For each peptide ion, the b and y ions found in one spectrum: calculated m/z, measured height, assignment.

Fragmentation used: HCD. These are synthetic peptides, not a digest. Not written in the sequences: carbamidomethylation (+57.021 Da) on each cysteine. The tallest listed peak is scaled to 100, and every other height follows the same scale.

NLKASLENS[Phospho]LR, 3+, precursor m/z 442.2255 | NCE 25
175.119;26% "y(1)"
228.134;31% "b(2)"
285.126;20% "y(4)++"
288.203;33% "y(2)"
349.647;13% "y(5)++"
427.266;12% "b(4)"
455.201;22% "y(3)"
514.298;81% "b(5)"
549.271;88% "y(9)++"
569.244;100% "y(4)"
605.813;27% "y(10)++"
627.382;52% "b(6)"
698.287;34% "y(5)"
756.425;20% "b(7)"

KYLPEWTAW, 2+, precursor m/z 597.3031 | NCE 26
205.097;82% "y(1)"
276.134;34% "y(2)"
292.166;4% "b(2)"
377.182;5% "y(3)"
405.250;45% "b(3)"
409.216;1% "b(6)++"
459.740;3% "b(7)++"
502.302;2% "b(4)"
563.261;5% "y(4)"
631.345;10% "b(5)"
789.357;47% "y(6)"
817.424;20% "b(6)"
902.441;4% "y(7)"
918.472;34% "b(7)"
989.509;100% "b(8)"

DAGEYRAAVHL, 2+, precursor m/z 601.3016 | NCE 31
187.071;10% "b(2)"
244.093;4% "b(3)"
269.161;67% "y(2)"
368.229;5% "y(3)"
373.135;3% "b(4)"
382.172;1% "b(7)++"
415.238;7% "y(7)++"
417.691;4% "b(8)++"
439.266;2% "y(4)"
467.225;1% "b(9)++"
479.759;2% "y(8)++"
508.270;14% "y(9)++"
510.303;2% "y(5)"
535.754;50% "b(10)++"
543.788;25% "y(10)++"
666.405;2% "y(6)"
692.300;2% "b(6)"
763.337;2% "b(7)"
829.468;6% "y(7)"
834.374;14% "b(8)"
933.442;100% "b(9)"
1015.532;7% "y(9)"

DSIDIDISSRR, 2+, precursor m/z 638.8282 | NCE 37
175.119;44% "y(1)"
203.066;25% "b(2)"
309.688;100% "y(5)++"
316.150;18% "b(3)"
331.220;2% "y(2)"
367.201;10% "y(6)++"
418.252;3% "y(3)"
423.743;84% "y(7)++"
431.177;27% "b(4)"
481.257;12% "y(8)++"
505.284;10% "y(4)"
537.799;8% "y(9)++"
544.261;4% "b(5)"
581.315;53% "y(10)++"
618.368;15% "y(5)"
659.288;3% "b(6)"
733.395;11% "y(6)"
846.479;5% "y(7)"
961.506;7% "y(8)"
1102.537;2% "b(10)"

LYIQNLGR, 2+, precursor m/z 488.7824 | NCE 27
232.140;6% "y(2)"
277.155;54% "b(2)"
294.167;2% "y(5)++"
345.224;5% "y(3)"
350.709;16% "y(6)++"
390.239;4% "b(3)"
432.240;6% "y(7)++"
459.267;26% "y(4)"
587.326;58% "y(5)"
700.410;100% "y(6)"
863.473;18% "y(7)"

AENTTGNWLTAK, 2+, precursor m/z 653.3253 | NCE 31
147.113;21% "y(1)"
201.087;100% "b(2)"
218.150;25% "y(2)"
315.130;19% "b(3)"
319.198;57% "y(3)"
416.178;14% "b(4)"
432.282;26% "y(4)"
445.740;2% "y(8)++"
496.264;2% "y(9)++"
553.285;2% "y(10)++"
618.361;17% "y(5)"
732.404;16% "y(6)"
789.425;95% "y(7)"
890.473;96% "y(8)"
991.521;46% "y(9)"
1105.564;52% "y(10)"

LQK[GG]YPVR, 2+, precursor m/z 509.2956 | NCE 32
175.119;16% "y(1)"
242.150;22% "b(2)"
274.187;2% "y(2)"
371.240;48% "y(3)"
388.724;6% "y(5)++"
452.754;8% "y(6)++"
484.288;16% "b(3)"
534.303;57% "y(4)"
647.351;2% "b(4)"
776.441;100% "y(5)"
904.500;17% "y(6)"